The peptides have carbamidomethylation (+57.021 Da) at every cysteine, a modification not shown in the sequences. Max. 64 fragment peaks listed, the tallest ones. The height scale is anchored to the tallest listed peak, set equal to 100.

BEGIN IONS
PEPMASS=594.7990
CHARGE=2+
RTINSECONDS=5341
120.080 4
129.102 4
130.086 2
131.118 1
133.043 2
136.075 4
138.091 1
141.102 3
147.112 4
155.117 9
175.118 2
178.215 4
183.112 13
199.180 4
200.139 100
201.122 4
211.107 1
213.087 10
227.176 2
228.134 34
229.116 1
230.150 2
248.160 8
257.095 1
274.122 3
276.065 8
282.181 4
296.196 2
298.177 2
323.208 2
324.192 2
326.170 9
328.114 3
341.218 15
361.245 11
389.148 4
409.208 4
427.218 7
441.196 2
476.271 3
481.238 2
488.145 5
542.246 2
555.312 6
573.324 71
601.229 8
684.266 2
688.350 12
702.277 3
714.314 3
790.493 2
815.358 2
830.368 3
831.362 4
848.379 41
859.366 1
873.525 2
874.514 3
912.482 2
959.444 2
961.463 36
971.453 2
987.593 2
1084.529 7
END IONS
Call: NLICDPDLTK (0.99)
Chemical formula: C50H85N13O18S; Theoretical neutral mass: 1187.5856 Da; Precursor mass error: -1.8 ppm; Bond coverage: 8 of 9; Protein: Retinol dehydrogenase 5 (RDH5, Q92781)
Peaks accounted for:
y1	147.112
y2	248.160
y3	361.245
y4	476.271
y5	573.324
y6	688.350
y7	848.379
y8	961.463
y8(2+)	481.238
b2	228.134
b3	341.218
y1-H2O	129.102
y1-NH3	130.086
y2-H2O	230.150
y5-H2O	555.312
y7-H2O	830.368
y7-NH3	831.362
b2-NH3	211.107
b3-H2O	323.208
b3-NH3	324.192
a2	200.139
int. LI-CO	199.180
int. DP	213.087
int. LI	227.176
int. IC	274.122
int. CD	276.065
int. PDL	326.170
int. DPD	328.114
int. ICD	389.148
int. PDLT	427.218
int. DPDL	441.196
int. CDPD	488.145
Imm-C(cam)	133.043

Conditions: The sample is from Homo sapiens. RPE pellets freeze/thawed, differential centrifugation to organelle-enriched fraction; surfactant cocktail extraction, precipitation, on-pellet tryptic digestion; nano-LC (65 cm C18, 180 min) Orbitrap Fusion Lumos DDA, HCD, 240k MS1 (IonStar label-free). The sample: material: retinal pigment epithelium, organelle-enriched fraction; clinical group: no AMD (Minnesota Grading System stage 1). Digestion protease: trypsin. The experiment used Orbitrap Fusion Lumos as its mass spectrometer.